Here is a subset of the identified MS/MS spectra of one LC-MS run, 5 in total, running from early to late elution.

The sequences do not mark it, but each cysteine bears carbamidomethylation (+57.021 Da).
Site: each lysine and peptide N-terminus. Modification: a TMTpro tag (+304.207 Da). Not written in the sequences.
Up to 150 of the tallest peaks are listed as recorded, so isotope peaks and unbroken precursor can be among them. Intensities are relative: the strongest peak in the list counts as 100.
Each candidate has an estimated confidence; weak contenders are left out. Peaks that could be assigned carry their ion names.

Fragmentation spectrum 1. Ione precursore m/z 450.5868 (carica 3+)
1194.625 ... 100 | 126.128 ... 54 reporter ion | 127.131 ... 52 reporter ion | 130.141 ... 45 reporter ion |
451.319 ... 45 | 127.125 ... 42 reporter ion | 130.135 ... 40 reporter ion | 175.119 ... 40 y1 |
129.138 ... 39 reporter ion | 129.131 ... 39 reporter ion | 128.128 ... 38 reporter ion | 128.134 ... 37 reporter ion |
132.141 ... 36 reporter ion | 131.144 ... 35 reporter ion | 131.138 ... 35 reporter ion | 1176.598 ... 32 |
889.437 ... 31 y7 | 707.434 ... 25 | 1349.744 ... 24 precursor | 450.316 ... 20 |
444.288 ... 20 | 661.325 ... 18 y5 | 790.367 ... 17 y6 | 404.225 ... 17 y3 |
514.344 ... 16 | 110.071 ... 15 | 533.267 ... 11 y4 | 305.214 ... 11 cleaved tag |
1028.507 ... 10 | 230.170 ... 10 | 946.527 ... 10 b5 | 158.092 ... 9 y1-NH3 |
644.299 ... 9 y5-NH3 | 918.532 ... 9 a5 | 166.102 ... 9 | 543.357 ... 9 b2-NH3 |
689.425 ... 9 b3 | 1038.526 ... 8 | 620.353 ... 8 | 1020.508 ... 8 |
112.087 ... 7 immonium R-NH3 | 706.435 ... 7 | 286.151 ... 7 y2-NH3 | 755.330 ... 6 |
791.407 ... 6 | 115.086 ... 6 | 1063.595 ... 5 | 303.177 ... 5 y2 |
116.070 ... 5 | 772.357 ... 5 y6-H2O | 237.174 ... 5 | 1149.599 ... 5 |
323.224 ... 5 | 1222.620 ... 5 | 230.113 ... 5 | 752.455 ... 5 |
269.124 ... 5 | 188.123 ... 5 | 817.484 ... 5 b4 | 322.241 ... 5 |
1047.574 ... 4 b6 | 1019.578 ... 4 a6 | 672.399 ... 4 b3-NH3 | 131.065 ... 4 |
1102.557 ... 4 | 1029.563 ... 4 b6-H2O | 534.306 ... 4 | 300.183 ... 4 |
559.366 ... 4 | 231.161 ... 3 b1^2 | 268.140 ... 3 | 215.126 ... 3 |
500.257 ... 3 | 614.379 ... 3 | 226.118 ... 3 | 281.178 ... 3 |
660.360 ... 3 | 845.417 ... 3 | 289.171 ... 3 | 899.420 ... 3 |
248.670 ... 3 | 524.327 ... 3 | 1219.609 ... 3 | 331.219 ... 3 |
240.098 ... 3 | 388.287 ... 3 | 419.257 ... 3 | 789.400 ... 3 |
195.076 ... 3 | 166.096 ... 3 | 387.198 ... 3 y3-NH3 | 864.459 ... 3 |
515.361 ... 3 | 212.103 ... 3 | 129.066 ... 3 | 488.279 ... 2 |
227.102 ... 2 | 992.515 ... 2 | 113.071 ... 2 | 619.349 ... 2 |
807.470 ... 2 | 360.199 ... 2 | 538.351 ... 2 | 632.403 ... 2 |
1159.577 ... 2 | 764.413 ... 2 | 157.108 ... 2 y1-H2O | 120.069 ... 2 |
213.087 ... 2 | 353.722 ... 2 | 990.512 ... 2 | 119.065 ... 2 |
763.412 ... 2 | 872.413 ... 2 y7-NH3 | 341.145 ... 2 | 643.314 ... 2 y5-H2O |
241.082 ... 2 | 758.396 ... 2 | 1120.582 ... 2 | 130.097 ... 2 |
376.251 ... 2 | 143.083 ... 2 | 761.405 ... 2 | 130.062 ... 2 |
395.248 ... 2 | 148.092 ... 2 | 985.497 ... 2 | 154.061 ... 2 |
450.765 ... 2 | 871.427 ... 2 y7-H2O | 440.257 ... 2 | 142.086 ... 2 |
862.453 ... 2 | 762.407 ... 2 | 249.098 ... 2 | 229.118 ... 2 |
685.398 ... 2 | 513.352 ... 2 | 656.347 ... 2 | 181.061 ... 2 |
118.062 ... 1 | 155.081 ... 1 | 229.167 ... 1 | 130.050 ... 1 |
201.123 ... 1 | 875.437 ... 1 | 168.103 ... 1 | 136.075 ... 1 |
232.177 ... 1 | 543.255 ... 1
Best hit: RVEQETQR
Probability correct: 0.99
Other possibilities: none
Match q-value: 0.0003
Source protein: A-kinase anchor protein 9 (Akap9, Q70FJ1)
Protein's organism: Mus musculus
Measured neutral mass: 1348.739 Da

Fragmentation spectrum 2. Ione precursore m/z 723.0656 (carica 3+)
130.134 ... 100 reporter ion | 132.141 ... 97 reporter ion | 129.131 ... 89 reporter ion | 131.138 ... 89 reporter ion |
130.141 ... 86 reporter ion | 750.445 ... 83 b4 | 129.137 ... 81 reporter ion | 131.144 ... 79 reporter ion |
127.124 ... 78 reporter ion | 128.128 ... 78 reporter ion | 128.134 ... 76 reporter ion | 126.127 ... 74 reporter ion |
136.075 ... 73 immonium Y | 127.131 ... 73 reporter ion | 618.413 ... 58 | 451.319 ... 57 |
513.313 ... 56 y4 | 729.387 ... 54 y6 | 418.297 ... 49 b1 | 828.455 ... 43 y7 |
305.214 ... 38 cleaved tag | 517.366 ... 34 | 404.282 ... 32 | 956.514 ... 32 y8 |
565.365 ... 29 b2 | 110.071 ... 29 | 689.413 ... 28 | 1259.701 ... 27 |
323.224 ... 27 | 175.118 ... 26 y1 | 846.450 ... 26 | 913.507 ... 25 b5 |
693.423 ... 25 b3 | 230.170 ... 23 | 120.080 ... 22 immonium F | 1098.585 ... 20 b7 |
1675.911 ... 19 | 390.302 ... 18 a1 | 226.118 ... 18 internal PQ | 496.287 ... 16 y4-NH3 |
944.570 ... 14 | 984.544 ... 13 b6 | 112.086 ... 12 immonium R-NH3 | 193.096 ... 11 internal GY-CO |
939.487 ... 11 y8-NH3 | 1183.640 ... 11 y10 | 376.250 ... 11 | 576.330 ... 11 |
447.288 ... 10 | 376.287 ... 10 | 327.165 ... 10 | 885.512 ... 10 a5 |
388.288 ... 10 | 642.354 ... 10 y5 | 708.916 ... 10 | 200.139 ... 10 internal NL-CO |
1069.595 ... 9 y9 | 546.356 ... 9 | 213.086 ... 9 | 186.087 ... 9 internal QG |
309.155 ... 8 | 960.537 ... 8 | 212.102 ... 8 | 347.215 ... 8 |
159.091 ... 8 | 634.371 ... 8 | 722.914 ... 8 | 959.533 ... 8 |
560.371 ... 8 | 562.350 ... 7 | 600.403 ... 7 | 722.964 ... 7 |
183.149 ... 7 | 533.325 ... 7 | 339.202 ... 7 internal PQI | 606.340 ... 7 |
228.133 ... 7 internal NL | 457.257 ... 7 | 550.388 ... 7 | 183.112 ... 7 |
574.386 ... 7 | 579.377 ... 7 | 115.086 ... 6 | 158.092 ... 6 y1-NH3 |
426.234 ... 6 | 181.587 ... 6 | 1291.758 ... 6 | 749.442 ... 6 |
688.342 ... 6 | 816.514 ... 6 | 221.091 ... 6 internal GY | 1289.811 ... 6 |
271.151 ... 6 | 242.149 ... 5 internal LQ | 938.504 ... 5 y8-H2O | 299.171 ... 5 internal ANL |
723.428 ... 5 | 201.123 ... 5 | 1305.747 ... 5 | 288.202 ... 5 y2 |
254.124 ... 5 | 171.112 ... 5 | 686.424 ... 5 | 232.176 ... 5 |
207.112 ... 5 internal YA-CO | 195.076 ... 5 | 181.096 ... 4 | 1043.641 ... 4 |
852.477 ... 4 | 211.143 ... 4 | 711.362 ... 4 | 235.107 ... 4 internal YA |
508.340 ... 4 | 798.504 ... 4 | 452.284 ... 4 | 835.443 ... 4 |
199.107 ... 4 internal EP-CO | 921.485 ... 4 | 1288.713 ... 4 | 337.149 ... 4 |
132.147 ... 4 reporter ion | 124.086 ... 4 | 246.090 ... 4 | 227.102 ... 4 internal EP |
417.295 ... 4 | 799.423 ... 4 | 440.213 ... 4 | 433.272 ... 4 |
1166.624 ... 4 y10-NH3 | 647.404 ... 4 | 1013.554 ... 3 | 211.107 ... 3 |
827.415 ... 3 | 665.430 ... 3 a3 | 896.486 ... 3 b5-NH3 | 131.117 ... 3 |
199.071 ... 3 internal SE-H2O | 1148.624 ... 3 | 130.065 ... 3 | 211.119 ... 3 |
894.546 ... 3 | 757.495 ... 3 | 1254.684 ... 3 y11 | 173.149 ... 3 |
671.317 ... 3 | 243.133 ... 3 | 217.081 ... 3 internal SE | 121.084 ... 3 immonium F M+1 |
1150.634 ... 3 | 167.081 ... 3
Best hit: LFQGYANLQVSEPQIR
Probability correct: 0.99
Other possibilities: none
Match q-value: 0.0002
Source protein: Protein O-glucosyltransferase 2 (Poglut2, Q9JHP7)
Protein's organism: Mus musculus
Measured neutral mass: 2166.175 Da

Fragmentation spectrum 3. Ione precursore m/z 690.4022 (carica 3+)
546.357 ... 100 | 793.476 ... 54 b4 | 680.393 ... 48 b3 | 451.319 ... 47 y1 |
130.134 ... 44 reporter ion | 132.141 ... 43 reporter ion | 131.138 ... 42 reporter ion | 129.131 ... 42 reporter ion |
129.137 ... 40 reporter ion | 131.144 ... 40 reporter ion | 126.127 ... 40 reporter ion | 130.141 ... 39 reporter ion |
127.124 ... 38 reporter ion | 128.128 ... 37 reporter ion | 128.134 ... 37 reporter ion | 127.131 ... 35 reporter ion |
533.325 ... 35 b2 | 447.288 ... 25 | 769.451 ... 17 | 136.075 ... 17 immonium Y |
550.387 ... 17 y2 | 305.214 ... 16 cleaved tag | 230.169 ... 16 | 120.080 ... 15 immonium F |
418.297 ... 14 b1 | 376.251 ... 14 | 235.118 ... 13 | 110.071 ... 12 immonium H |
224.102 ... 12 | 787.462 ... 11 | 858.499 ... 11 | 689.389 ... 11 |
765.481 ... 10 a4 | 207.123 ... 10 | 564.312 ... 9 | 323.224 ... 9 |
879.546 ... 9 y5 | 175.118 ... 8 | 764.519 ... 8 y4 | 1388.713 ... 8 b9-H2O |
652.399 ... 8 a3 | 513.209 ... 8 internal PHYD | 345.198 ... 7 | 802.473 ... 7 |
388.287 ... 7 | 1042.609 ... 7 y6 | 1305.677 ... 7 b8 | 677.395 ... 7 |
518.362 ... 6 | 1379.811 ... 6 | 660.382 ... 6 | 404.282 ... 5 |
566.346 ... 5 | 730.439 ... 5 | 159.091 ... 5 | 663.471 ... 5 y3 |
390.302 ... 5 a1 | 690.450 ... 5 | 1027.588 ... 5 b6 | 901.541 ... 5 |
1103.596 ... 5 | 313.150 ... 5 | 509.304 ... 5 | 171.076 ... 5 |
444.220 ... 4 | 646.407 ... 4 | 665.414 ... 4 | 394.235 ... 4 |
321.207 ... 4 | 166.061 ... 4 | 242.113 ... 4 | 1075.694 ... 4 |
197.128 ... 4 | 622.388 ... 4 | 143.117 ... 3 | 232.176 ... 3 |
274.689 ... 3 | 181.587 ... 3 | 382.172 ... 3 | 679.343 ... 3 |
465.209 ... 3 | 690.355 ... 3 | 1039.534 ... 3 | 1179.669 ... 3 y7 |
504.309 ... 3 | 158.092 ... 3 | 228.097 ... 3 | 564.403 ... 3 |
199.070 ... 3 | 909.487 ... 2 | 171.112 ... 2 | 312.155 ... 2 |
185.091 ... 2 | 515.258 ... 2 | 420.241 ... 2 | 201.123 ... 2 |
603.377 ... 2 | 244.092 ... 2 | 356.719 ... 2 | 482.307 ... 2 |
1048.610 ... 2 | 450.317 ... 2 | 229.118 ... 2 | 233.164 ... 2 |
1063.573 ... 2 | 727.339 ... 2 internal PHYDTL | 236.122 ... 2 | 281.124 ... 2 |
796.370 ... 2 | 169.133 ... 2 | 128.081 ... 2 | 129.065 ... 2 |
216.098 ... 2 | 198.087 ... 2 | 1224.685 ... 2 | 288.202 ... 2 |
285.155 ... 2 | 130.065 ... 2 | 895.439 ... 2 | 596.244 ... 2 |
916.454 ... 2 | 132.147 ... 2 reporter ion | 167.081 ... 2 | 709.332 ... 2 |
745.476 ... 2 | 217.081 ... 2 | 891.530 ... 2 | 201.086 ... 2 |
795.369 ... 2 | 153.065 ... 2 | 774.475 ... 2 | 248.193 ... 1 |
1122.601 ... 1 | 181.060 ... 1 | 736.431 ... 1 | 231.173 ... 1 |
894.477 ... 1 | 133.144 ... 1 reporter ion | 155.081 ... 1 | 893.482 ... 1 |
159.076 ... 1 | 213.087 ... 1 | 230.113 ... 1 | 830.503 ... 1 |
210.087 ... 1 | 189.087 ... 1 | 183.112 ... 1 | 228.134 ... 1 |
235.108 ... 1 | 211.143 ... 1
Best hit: IDFLPHYDTLVK
Probability correct: 0.99
Other possibilities: none
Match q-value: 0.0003
Source protein: Structural maintenance of chromosomes flexible hinge domain-containing protein 1 (Smchd1, Q6P5D8)
Protein's organism: Mus musculus
Measured neutral mass: 2068.185 Da

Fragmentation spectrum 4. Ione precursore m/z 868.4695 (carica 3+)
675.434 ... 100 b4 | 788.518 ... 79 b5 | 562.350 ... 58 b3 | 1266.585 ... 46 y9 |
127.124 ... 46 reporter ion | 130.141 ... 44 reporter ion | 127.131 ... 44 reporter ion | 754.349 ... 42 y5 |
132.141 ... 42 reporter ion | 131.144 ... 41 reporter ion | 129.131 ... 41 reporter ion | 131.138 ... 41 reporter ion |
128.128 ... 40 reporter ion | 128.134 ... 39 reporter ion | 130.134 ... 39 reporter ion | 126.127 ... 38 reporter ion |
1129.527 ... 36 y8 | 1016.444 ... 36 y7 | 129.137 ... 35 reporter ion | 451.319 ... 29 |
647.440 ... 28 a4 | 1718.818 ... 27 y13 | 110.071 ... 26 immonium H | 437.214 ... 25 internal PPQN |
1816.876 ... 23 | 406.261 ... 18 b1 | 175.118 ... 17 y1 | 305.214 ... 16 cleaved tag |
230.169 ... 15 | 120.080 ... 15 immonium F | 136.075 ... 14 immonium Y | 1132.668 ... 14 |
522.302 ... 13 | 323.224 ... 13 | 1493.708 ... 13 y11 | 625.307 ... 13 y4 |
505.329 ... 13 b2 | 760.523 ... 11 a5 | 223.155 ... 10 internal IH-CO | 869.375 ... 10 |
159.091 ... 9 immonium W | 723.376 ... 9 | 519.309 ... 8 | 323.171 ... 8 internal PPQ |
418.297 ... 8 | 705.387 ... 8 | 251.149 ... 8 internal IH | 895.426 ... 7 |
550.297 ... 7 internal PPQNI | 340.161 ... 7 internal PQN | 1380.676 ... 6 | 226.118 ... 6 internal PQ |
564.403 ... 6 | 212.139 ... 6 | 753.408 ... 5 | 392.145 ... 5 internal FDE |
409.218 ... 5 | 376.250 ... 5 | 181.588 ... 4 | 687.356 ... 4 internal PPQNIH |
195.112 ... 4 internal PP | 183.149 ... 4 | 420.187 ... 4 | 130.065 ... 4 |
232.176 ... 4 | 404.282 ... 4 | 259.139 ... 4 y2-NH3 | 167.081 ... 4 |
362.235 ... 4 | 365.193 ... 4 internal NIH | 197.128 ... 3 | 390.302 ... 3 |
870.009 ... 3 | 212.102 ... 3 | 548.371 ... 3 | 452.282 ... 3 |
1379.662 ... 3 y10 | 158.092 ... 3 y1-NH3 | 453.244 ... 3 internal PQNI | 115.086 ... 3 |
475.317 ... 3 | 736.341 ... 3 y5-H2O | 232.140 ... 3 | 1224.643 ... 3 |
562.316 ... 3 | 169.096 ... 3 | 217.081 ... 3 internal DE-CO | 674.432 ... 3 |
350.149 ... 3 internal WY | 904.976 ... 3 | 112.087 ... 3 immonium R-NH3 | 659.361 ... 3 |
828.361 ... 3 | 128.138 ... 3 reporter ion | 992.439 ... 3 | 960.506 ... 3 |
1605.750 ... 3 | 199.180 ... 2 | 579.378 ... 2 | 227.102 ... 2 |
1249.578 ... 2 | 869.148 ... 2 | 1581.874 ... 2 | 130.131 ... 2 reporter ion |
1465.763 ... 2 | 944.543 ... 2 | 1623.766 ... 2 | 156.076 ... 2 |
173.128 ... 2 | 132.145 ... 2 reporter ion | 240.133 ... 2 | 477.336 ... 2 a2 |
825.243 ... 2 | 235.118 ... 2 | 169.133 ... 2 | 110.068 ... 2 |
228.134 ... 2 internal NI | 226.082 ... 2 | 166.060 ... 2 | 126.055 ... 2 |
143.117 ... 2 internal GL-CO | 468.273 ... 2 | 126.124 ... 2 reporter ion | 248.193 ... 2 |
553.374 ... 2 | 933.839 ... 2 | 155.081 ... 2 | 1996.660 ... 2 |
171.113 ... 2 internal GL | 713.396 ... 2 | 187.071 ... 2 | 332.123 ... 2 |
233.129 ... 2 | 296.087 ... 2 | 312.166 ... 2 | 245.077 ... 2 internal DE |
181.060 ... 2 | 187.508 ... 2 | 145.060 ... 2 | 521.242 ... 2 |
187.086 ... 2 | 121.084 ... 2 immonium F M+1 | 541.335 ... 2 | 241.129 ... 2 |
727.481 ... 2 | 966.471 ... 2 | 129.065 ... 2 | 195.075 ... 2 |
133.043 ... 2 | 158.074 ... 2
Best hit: TVGLLPPQNIHIFDEWYTR
Probability correct: 0.99
Other possibilities: none
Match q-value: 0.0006
Source protein: Collagen alpha-1(XII) chain (Col12a1, Q60847)
Protein's organism: Mus musculus
Measured neutral mass: 2602.387 Da

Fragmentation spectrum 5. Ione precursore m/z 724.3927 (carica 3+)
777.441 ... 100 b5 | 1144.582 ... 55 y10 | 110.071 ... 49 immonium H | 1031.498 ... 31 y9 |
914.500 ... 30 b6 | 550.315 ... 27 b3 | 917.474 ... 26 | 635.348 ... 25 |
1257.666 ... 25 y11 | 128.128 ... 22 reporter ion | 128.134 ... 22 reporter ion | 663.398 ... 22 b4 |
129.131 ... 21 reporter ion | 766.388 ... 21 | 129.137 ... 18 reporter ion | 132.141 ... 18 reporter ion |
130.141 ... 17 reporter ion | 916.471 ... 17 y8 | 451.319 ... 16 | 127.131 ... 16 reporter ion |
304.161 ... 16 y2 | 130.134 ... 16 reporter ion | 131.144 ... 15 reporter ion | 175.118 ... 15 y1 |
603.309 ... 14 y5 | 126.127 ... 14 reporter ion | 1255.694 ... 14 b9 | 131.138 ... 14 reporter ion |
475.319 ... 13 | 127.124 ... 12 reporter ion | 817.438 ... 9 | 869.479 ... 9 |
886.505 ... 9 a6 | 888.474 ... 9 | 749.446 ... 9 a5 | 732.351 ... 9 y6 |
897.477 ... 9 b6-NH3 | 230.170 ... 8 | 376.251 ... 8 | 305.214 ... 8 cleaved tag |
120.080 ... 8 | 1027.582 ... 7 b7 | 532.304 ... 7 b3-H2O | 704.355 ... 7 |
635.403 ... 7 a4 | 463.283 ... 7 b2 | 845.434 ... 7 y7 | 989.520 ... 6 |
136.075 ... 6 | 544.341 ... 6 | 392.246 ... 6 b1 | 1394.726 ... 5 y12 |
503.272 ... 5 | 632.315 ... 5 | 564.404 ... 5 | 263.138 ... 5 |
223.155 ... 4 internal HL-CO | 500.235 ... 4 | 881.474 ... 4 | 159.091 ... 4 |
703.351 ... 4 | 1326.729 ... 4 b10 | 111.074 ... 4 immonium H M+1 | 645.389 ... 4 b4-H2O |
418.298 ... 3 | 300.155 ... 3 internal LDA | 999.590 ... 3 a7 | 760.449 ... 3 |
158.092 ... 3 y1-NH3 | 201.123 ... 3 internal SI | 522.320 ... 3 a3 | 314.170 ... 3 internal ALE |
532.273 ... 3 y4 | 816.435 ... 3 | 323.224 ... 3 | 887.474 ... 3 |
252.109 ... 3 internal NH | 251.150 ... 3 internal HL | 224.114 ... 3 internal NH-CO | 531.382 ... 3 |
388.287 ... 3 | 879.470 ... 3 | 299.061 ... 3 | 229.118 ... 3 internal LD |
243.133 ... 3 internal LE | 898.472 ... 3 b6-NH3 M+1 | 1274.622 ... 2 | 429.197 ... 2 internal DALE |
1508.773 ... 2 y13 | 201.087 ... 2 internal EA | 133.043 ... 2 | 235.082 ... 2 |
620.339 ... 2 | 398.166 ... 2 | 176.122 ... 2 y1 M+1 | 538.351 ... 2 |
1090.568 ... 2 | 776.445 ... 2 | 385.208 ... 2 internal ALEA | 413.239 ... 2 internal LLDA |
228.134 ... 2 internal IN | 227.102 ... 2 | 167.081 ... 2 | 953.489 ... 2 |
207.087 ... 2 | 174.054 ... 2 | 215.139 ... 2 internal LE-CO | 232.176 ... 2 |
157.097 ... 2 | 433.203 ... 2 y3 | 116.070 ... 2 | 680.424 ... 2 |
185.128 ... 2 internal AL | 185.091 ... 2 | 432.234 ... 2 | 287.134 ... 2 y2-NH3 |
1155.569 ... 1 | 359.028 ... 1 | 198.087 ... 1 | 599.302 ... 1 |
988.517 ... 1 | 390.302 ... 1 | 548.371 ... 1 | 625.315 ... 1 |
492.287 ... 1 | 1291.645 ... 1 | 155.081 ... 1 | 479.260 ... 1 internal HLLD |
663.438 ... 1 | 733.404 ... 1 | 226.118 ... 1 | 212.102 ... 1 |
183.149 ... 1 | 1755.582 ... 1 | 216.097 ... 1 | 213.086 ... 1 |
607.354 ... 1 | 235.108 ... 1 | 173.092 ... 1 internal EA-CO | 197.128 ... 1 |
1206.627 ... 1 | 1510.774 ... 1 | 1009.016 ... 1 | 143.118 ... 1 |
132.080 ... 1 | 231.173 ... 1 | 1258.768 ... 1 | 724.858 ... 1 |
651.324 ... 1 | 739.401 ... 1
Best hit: SASINHLLDALEAVEER
Probability correct: 0.99
Other possibilities: none
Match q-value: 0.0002
Source protein: Tumor necrosis factor receptor superfamily member 10B (Tnfrsf10b, Q9QZM4)
Protein's organism: Mus musculus
Measured neutral mass: 2170.156 Da
Probable second peptide in the scan: AVCMLSNTTAIAEAWAR, 3+, precursor 723.71. Ions: y3 at 432.234, b2 at 475.319, y4 at 503.272, y5 at 632.315, b3 at 635.348, y6 at 703.351, b4 at 766.388, y7 at 816.435, b5 at 879.470, y8 at 887.474, y9 at 988.517

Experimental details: The sample was sourced from Mus musculus. Recorded for this sample: material: chondrocytes; extract: total protein (unenriched); fraction: 02. Proteolysis was carried out with trypsin. Measured on Orbitrap Fusion Lumos.